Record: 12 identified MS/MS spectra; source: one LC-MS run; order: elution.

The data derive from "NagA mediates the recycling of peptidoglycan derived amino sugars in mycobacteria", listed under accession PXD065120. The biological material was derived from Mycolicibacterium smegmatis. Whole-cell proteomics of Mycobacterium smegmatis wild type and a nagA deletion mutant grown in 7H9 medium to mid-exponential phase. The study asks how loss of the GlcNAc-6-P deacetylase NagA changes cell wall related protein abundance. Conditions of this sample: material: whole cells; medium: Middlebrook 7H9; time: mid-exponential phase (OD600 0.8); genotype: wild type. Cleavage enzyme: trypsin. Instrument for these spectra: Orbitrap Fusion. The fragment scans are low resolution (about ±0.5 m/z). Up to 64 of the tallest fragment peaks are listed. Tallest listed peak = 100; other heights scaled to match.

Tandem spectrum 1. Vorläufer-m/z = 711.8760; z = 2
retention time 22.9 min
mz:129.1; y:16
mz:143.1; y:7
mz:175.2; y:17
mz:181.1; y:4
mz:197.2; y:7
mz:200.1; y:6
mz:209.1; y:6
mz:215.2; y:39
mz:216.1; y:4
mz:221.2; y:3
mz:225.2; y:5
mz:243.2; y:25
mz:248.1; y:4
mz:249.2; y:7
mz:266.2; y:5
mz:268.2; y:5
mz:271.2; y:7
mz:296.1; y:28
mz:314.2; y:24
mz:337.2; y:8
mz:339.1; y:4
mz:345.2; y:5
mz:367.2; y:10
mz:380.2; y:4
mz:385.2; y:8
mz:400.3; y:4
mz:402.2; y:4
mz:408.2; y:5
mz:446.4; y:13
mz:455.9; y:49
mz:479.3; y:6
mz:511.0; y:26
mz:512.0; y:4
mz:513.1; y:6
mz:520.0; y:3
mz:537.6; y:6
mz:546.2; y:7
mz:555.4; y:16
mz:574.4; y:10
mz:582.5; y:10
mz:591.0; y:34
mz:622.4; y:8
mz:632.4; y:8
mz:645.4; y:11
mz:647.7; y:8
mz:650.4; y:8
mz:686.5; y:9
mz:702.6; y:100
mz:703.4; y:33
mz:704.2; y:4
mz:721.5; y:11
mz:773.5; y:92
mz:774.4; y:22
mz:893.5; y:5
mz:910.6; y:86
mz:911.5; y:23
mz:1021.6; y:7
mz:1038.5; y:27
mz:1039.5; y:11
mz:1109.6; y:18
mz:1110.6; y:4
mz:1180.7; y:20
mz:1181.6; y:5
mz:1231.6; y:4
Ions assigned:
  175.2 y1
  215.2 a2
  225.2 b2-H2O
  243.2 b2
  271.2 y2-NH3
  296.1 b3-H2O
  314.2 b3
  345.2 y3
  367.2 b4-H2O
  385.2 b4
  446.4 y4
  455.9 y9^2
  511.0 y10-H2O^2
  520.0 y10^2
  555.4 y11^2
  574.4 y5
  591.0 y12^2
  622.4 a6
  632.4 b6-H2O
  645.4 y6
  650.4 b6
  702.6 y7
  721.5 b7
  773.5 y8
  774.4 y8 M+1
  893.5 y9-NH3
  910.6 y9
  911.5 y9 M+1
  1021.6 y10-NH3
  1038.5 y10
  1039.5 y10 M+1
  1109.6 y11
  1110.6 y11 M+1
  1180.7 y12
  1181.6 y12 M+1
  1231.6 b13-NH3
What it could be:
* EIAAQHAGAQTGIR (99%)
Molecular formula: C59H99N21O20 | Protein match: Polyphosphate kinase (ppk, A0QUZ3) | Position in protein: 575-588 | Taxon: Mycolicibacterium smegmatis

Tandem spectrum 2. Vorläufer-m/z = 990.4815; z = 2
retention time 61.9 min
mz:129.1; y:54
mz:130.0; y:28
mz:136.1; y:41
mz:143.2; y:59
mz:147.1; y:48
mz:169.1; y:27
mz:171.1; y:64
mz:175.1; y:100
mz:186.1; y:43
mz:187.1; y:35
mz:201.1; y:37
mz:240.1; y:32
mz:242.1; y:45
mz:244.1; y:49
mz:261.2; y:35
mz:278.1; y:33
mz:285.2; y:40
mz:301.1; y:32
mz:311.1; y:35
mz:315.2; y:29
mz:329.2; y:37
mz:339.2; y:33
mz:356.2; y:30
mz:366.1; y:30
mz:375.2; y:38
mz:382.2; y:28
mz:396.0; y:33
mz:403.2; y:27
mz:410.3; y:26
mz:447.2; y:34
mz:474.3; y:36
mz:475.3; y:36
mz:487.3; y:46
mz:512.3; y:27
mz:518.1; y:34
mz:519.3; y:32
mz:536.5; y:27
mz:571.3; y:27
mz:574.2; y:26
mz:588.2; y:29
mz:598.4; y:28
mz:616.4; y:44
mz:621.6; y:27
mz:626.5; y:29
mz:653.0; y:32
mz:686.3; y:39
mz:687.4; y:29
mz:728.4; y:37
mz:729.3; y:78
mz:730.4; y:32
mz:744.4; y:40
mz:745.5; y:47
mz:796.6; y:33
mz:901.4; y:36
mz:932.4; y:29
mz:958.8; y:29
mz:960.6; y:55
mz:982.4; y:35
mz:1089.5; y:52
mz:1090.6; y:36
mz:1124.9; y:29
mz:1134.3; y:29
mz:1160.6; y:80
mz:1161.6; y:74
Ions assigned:
  129.1 y1-H2O
  136.1 imm Y
  143.2 a2
  147.1 y1
  171.1 b2
  242.1 b3
  356.2 b4
  487.3 y4
  536.5 y10-H2O^2
  598.4 y5-H2O
  616.4 y5
  687.4 y6
  744.4 y7
  960.6 y9
  1089.5 y10
  1090.6 y10 M+1
  1160.6 y11
  1161.6 y11 M+1
What it could be:
* AVANYDSVAESEGAENIIK (99%)
Molecular formula: C84H134N22O33

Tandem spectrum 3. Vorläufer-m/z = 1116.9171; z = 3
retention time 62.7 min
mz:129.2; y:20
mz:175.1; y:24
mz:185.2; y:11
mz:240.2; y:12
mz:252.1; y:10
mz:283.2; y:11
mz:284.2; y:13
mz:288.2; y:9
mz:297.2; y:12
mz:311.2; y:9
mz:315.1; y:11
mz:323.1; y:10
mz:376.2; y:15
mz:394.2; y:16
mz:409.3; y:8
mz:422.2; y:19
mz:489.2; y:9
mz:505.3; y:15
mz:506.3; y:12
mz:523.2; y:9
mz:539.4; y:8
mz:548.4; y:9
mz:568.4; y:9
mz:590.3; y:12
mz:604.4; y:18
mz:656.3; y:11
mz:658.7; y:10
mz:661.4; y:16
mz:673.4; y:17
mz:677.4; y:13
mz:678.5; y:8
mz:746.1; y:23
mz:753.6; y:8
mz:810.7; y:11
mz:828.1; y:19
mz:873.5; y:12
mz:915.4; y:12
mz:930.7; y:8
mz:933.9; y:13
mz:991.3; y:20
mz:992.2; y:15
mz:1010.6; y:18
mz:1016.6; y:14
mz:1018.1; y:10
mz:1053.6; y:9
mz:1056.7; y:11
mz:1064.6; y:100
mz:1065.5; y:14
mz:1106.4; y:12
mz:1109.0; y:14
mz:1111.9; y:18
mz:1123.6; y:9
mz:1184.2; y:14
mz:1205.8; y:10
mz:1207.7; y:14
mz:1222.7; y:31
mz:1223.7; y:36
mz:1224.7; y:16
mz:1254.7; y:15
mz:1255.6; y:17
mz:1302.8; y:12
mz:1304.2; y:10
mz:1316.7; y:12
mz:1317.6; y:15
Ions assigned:
  129.2 b2^2 or y1-H2O
  240.2 b2-NH3
  284.2 b6^2
  297.2 b3-NH3
  376.2 y3
  394.2 b4-NH3
  489.2 y4
  539.4 a6
  590.3 y5
  661.4 y6
  991.3 b21^2
  1010.6 b11
  1123.6 b12
  1222.7 b13
  1254.7 y11
What it could be:
* KQGPGVVTAGDIVPPAGVTVHNPDMHIATLNDK (90%)
Molecular formula: C146H238N42O46S | Protein match: DNA-directed RNA polymerase subunit alpha (rpoA, A0QSL8) | Position in protein: 99-131 | Taxon: Mycolicibacterium smegmatis

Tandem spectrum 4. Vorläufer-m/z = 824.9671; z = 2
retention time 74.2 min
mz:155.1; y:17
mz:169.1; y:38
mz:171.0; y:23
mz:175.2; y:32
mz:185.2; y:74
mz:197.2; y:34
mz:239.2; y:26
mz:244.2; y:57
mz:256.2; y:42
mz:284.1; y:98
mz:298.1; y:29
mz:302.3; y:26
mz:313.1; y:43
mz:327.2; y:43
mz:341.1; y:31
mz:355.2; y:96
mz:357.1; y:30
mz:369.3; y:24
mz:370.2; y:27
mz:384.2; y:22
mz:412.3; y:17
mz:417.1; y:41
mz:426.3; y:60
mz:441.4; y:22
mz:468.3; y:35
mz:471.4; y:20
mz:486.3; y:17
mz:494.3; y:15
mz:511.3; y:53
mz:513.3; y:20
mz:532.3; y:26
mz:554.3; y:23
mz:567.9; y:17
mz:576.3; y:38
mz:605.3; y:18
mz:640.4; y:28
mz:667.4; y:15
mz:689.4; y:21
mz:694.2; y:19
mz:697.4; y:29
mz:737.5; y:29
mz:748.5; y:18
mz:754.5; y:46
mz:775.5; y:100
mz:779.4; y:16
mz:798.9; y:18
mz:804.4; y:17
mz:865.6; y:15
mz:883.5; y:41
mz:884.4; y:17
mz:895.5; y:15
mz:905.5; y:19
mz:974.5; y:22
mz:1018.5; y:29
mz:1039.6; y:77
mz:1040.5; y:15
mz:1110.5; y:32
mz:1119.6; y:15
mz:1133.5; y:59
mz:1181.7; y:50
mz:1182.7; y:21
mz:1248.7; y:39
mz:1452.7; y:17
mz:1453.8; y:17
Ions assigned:
  171.0 b2
  244.2 y2
  256.2 a3
  284.1 b3
  327.2 a4
  355.2 b4
  357.1 y3
  468.3 b5
  471.4 y4
  667.4 b8
  697.4 y6
  737.5 y7-NH3
  748.5 b9-H2O
  754.5 y7
  883.5 y8
  884.4 y8 M+1
  895.5 b10
  1039.6 y10
  1040.5 y10 M+1
  1110.5 y11
  1181.7 y12
  1182.7 y12 M+1
What it could be:
* AVLAIAAGVEGPENLPK (99%)
Molecular formula: C74H125N19O23 | Protein match: Fatty acid synthase (MSMEI_4637, I7GCU8) | Position in protein: 1044-1060 | Taxon: Mycolicibacterium smegmatis

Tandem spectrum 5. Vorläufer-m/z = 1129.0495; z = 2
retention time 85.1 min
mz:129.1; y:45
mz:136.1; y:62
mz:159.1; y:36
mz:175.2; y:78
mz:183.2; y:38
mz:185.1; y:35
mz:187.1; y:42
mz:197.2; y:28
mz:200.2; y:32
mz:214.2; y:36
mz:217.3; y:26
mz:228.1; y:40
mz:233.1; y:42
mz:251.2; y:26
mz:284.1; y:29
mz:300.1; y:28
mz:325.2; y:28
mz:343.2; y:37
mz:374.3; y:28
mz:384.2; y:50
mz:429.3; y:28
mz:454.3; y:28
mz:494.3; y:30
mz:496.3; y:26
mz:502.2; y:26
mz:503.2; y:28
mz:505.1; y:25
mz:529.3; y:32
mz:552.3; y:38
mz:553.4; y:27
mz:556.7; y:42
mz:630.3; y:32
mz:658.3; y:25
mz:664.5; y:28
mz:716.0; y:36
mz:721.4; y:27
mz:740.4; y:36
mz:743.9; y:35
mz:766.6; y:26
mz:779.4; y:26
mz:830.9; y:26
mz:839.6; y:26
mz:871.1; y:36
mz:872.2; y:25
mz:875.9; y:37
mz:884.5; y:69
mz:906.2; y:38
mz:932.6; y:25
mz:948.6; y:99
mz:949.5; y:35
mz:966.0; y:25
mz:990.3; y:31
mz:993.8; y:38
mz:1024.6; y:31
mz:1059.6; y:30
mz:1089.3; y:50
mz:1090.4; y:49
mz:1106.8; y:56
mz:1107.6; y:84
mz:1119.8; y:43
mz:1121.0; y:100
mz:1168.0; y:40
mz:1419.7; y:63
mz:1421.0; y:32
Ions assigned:
  175.2 y1
  233.1 b2
  630.3 b5-NH3
  664.5 y6
  766.6 a6
  948.6 y16^2
  993.8 y9
  1106.8 y10
  1119.8 prec-H2O^2
  1121.0 prec-NH3^2
What it could be:
* MTEERFEEVINTNLTGAFR (90%)
Molecular formula: C97H153N27O33S | Protein match: 3-oxoacyl-[acyl-carrier-protein] reductase MabA (mabA, P71534) | Position in protein: 108-126 | Taxon: Mycolicibacterium smegmatis

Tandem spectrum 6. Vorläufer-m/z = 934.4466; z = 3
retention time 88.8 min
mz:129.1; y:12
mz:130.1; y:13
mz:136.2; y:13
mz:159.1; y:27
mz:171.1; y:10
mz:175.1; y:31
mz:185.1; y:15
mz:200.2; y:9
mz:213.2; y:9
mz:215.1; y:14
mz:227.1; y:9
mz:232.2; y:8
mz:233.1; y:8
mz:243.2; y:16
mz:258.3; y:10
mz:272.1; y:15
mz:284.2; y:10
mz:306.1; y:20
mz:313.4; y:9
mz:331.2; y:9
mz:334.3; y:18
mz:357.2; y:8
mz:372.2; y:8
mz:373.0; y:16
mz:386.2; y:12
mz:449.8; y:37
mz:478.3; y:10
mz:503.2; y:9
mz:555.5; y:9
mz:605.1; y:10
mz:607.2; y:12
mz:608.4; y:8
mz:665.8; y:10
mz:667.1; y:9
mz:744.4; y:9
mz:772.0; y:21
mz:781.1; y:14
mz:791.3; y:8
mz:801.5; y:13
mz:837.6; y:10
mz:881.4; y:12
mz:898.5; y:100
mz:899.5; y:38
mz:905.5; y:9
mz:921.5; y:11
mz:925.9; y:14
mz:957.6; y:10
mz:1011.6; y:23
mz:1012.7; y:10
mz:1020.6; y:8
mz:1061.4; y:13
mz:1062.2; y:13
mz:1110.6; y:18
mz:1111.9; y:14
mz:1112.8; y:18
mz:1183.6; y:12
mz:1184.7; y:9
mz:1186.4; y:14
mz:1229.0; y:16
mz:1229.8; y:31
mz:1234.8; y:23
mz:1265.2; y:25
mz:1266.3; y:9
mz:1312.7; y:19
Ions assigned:
  159.1 imm W
  175.1 y1
  215.1 y2-NH3
  232.2 y2
  306.1 a2
  331.2 y3
  334.3 b2
  449.8 y8^2
  478.3 y4
  607.2 y5 or a5
  665.8 b11^2
  744.4 y6
  772.0 y14^2 or b13-H2O^2
  781.1 b13^2
  801.5 y7
  837.6 b14-H2O^2
  881.4 y8-NH3
  898.5 y8
  899.5 y8 M+1
  905.5 b7
  1011.6 y9
  1012.7 y9 M+1
  1020.6 b18-H2O^2
  1110.6 y10
  1234.8 y22^2
What it could be:
* FWGDENRPAWAETMVIPGHEFVGR (99%)
Molecular formula: C128H181N35O35S | Protein match: Erythritol/L-threitol dehydrogenase (eltD, A0QXD8) | Position in protein: 58-81 | Taxon: Mycolicibacterium smegmatis

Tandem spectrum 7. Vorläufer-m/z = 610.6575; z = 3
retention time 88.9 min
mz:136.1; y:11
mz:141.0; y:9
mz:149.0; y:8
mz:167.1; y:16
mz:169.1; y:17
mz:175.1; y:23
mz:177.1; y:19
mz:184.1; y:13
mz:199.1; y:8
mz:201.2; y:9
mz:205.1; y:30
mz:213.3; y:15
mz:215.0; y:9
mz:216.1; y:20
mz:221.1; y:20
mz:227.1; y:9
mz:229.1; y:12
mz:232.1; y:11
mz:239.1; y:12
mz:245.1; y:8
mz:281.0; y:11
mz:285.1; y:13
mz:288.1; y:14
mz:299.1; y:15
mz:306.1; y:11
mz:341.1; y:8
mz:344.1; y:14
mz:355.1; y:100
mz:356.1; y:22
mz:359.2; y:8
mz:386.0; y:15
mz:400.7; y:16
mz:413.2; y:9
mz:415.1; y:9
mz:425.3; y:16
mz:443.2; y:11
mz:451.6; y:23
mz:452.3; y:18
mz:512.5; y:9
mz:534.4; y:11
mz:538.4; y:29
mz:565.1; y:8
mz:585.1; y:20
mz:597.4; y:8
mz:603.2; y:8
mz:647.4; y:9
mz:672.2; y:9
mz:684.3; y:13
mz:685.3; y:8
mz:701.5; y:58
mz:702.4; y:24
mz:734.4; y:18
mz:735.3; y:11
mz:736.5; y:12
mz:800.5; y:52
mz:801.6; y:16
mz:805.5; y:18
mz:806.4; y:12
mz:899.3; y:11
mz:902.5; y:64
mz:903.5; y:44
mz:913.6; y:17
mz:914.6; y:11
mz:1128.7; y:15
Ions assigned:
  136.1 imm Y
  175.1 y1
  213.3 y3^2
  232.1 a2
  288.1 y2
  359.2 b3
  425.3 y3
  538.4 y4
  565.1 y9^2
  672.2 y11^2
  701.5 y5
  736.5 y12^2
  800.5 y6
  801.6 y6 M+1
  913.6 y7
  914.6 y7 M+1
  1128.7 y9
What it could be:
* QMVEDVSQLVYLHLR (99%)
Molecular formula: C81H132N22O24S | Protein match: Poly(A) polymerase PcnA (pcnB, I7GBZ5) | Position in protein: 341-355 | Taxon: Mycolicibacterium smegmatis

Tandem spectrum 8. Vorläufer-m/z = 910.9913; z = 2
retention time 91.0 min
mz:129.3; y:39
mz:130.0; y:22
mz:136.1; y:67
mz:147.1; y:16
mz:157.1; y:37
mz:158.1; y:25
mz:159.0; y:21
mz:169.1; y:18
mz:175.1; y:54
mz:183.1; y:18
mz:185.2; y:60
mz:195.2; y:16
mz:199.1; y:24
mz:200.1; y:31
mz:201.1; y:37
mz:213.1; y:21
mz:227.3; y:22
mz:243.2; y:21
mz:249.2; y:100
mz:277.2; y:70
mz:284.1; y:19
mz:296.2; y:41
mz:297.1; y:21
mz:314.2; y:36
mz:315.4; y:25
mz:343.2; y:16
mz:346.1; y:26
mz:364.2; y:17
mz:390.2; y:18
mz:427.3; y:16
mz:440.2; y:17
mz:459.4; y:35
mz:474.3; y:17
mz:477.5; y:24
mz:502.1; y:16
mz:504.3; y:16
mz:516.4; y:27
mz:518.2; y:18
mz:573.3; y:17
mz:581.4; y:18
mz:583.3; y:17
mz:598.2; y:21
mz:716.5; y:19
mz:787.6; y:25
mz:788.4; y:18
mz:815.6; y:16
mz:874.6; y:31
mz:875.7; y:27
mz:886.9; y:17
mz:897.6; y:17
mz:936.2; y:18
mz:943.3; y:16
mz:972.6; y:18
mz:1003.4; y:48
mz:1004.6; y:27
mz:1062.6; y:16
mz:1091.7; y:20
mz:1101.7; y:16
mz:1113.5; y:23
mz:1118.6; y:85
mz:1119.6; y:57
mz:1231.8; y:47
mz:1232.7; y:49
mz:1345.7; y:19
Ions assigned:
  157.1 y1-H2O
  175.1 y1
  249.2 a2
  277.2 b2
  390.2 b3
  459.4 b4-H2O
  477.5 b4
  516.4 y4
  716.5 y6
  787.6 y7
  874.6 y8
  1003.4 y9
  1004.6 y9 M+1
  1118.6 y10
  1119.6 y10 M+1
  1231.8 y11
What it could be:
* YLLSLIDESATVQNVR (99%)
Molecular formula: C80H133N21O27 | Protein match: Maltokinase (mak, A0R6D9) | Position in protein: 94-109 | Taxon: Mycolicibacterium smegmatis

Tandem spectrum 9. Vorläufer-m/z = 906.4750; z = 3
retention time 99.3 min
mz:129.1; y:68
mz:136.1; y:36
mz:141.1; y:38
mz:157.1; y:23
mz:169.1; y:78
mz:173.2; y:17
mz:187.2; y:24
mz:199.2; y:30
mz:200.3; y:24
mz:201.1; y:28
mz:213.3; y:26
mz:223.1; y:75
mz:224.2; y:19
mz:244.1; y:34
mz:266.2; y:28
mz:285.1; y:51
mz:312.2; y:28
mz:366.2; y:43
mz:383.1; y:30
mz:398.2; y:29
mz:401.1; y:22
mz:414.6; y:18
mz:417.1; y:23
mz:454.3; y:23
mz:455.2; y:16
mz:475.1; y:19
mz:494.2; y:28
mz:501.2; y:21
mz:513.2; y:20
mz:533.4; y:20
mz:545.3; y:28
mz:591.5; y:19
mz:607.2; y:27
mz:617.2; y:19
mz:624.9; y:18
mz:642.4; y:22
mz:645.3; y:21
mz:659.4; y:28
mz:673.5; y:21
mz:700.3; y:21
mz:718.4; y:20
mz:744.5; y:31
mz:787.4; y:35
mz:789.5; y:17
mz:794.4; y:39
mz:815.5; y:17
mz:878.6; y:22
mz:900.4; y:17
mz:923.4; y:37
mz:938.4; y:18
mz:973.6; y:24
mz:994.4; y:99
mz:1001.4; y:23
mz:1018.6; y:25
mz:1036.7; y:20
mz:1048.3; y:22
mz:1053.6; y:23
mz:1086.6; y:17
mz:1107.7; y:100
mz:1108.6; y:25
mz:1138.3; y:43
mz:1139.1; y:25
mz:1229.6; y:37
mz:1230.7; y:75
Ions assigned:
  129.1 a1
  136.1 imm Y
  157.1 y1-H2O
  173.2 y3^2
  454.3 y8^2
  501.2 b9^2
  545.3 y5
  673.5 y6
  744.5 y7
  787.4 b7
  900.4 b8
  973.6 a9
  1001.4 b9
  1018.6 y9-H2O
  1036.7 y9
  1107.7 y10
  1108.6 y10 M+1
  1229.6 b11
  1230.7 y23^2
What it could be:
* RTVTVDDLTIDPANVAEYAQVTGLR (99%)
Molecular formula: C117H193N33O41 | Protein match: MaoC-like dehydratase (MSMEI_0364, I7F5F7) | Position in protein: 35-59 | Taxon: Mycolicibacterium smegmatis

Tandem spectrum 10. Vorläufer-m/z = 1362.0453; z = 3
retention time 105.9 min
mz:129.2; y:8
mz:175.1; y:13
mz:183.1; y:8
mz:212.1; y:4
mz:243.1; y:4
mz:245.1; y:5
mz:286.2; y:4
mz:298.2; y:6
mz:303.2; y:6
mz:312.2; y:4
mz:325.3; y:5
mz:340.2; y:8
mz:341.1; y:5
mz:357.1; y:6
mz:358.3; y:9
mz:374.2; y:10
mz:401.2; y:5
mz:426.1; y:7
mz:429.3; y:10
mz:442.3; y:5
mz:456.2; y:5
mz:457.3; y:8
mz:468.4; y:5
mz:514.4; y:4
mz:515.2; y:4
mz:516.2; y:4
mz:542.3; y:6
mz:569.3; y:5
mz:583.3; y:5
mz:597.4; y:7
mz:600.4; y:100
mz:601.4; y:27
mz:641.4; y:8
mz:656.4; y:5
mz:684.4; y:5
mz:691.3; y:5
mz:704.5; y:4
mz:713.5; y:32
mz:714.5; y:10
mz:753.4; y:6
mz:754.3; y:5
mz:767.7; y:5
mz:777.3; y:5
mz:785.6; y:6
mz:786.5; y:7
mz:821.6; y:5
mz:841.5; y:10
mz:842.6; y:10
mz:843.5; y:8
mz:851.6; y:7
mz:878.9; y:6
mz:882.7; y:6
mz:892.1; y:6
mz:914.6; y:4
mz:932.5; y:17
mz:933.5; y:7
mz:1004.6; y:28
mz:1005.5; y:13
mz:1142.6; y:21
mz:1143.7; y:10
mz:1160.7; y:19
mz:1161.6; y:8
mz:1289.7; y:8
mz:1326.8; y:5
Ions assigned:
  175.1 y1
  286.2 y2-NH3
  303.2 y2
  312.2 b3-NH3
  374.2 y3
  442.3 b4
  583.3 y5-NH3
  600.4 y5
  601.4 y5 M+1
  684.4 b7
  713.5 y6
  714.5 y6 M+1
  785.6 b8
  841.5 y7
  892.1 b17^2
  914.6 b9-H2O
  932.5 b9
  933.5 b9 M+1
  1004.6 y8
  1005.5 y8 M+1
  1142.6 b11 or y10-H2O
  1160.7 y10
  1161.6 y10 M+1
  1289.7 y11
  1326.8 b13
What it could be:
* KISIGGQTFPLPSPFLVMATQNPIEQEGVYQLPEAQR (99%)
Molecular formula: C185H291N47O55S

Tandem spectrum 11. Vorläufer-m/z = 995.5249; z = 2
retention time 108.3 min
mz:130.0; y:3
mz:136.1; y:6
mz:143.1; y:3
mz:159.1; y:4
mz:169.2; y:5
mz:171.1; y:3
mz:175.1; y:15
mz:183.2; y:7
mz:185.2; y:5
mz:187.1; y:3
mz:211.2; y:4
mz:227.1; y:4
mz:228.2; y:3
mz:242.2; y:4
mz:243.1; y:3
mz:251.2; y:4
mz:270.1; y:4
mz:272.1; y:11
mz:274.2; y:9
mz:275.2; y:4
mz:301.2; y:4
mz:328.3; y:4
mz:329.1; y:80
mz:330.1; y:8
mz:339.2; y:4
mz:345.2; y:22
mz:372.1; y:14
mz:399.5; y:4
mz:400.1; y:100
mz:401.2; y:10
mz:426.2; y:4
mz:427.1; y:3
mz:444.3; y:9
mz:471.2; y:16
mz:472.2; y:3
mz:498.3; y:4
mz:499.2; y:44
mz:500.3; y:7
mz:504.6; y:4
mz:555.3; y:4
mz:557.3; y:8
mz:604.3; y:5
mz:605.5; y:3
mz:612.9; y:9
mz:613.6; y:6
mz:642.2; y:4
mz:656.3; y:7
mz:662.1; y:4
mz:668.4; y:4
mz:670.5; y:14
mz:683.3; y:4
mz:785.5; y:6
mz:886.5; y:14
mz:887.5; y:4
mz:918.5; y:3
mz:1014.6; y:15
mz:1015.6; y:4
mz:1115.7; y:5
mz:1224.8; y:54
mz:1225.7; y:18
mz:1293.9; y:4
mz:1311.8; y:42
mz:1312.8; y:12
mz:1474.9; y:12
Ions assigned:
  136.1 imm Y
  175.1 y1
  274.2 y2
  329.1 b4-NH3
  345.2 y3
  400.1 b5-NH3
  401.2 b5-NH3 M+1
  426.2 y4-H2O
  444.3 y4
  498.3 b6-H2O
  499.2 b6-NH3 or y9-H2O^2
  557.3 y5
  612.9 y11^2
  656.3 y12^2
  670.5 y6
  785.5 y7
  886.5 y8
  887.5 y8 M+1
  1014.6 y9
  1015.6 y9 M+1
  1224.8 y11
  1225.7 y11 M+1
  1293.9 y12-H2O
  1311.8 y12
  1312.8 y12 M+1
  1474.9 y13
What it could be:
* C(cam)AGGAVYSPIQTDLLVAVR (99%)
Molecular formula: C87H144N24O27S | Protein match: Propionyl-CoA carboxylase beta chain (MSMEG_6391, A0R616) | Position in protein: 167-185 | Taxon: Mycolicibacterium smegmatis

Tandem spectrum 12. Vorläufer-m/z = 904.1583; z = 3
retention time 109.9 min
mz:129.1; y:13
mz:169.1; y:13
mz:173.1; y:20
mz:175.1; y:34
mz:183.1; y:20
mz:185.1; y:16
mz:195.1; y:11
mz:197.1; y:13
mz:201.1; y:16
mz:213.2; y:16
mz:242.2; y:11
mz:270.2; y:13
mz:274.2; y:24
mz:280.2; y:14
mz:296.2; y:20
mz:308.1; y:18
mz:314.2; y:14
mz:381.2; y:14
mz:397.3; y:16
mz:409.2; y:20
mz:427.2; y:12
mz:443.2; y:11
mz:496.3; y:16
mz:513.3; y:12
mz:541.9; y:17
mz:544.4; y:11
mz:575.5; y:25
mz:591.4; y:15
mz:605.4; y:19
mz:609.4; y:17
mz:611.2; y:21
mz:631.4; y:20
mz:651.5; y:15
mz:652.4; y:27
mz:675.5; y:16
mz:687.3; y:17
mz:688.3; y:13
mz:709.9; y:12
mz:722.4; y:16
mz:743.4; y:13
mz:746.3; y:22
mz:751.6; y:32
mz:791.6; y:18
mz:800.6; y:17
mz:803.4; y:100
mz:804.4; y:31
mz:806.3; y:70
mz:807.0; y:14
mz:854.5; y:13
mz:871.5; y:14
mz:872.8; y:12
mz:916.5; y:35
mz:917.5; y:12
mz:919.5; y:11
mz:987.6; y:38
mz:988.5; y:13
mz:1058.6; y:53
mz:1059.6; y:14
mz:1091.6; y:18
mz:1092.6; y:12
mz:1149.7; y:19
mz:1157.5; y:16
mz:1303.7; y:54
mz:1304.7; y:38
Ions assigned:
  175.1 y1
  270.2 y2-H2O
  605.4 y5
  652.4 y11^2
  687.3 b6
  791.6 y6
  800.6 b7
  806.3 y14^2
  871.5 b8
  919.5 y7
  1091.6 y9
  1092.6 y9 M+1
  1303.7 y11
  1304.7 y11 M+1
What it could be:
* FPISEILAQTPPIPDTAQWGIFLR (90%)
Molecular formula: C129H196N30O34 | Protein match: Trehalose synthase/amylase TreS (treS, A0R6E0) | Position in protein: 316-339 | Taxon: Mycolicibacterium smegmatis